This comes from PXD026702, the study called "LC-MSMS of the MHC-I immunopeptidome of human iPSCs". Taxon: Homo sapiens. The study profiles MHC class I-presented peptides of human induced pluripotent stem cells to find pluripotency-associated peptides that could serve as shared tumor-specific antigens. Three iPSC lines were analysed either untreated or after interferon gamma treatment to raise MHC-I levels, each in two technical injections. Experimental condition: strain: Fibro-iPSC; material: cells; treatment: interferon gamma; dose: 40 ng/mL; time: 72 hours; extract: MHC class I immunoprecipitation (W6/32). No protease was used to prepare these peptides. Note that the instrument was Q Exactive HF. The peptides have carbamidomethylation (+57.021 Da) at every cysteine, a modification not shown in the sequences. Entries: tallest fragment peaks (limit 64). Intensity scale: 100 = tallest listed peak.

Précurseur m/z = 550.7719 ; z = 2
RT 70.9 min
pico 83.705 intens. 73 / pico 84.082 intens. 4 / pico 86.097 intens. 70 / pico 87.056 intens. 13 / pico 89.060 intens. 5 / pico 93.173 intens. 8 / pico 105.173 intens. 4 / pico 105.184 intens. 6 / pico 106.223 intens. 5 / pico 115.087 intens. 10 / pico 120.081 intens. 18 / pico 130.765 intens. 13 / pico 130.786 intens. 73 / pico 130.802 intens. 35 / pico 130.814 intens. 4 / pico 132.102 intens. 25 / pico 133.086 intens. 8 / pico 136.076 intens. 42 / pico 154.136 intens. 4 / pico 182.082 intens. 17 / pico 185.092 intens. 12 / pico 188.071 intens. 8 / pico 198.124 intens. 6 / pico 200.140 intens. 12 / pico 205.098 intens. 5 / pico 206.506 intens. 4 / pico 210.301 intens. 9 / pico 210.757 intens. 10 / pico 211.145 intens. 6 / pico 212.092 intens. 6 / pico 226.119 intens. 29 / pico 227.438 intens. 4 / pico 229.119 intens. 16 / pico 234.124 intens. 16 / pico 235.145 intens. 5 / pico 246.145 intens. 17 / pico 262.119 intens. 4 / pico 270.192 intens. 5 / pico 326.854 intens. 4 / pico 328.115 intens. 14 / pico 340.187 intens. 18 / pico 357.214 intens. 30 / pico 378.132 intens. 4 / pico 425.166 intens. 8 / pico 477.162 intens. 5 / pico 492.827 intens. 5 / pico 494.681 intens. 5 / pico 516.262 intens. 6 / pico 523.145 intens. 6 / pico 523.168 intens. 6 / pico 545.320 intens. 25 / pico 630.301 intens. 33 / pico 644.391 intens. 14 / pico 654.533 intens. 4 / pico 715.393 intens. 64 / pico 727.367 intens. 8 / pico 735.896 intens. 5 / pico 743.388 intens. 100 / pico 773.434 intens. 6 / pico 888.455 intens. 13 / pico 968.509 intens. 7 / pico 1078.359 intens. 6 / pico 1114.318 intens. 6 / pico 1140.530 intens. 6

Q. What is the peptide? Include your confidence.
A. DPDEVARLW
Chance of being right: 99%

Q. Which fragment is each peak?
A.
- imm(L/I), 86.097
- a2, 185.092
- y1, 205.098
- b3, 328.115
- y4, 545.320
- y5, 644.391
- y6, 773.434
- y7, 888.455

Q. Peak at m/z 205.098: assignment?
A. The ion at m/z 205.098 is y1, corresponding to the last residue (W), charge 1+.

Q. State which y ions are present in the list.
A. y1, y4, y5, y6 and y7.

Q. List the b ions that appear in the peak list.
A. b3.